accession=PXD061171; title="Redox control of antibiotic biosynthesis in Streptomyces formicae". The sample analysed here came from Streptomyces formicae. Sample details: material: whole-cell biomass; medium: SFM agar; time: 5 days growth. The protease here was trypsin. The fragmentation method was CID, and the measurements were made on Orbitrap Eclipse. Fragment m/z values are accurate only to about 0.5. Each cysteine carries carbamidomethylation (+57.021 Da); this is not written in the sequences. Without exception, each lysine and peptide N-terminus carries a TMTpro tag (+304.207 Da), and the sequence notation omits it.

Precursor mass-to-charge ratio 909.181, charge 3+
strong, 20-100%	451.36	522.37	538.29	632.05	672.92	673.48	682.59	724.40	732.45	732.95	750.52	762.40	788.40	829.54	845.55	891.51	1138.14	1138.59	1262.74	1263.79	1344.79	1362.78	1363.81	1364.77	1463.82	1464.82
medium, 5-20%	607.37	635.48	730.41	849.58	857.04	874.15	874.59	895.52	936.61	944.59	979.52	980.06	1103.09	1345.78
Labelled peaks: 451.36 y1 | 522.37 y2 | 635.48 y3 | 750.52 y4 | 849.58 y5 | 936.61 y6 | 1262.74 y9 | 632.05 y9++ | 1363.81 y10 | 682.59 y10++ | 891.51 y14++ | 829.54 b6 | 944.59 b7 | 538.29 b8++ | 1362.78 b11 | 1463.82 b12 | 732.45 b12++ | 895.52 b15++ | 1138.59 b20++ | 1344.79 b11-H2O | 672.92 b11-H2O++ | 979.52 b17-H2O++ | 1263.79 y9 isotope | 1345.78 b11-H2O isotope | 1364.77 y10 isotope | 1464.82 b12 isotope
Best hit: AGALIVDMSSITPQTSVDLAK, very strong
Monoisotopic mass: 2724.5229 Da; Backbone bonds with an ion: 11 of 20; Protein match: 2-hydroxy-3-oxopropionate reductase (KY5_6538c, A0A291QJ68); Protein's organism: Streptomyces formicae; Measured neutral mass: 2724.521 Da; Residues whose order the peaks leave open: A1-V6, S9-I11, P13-T15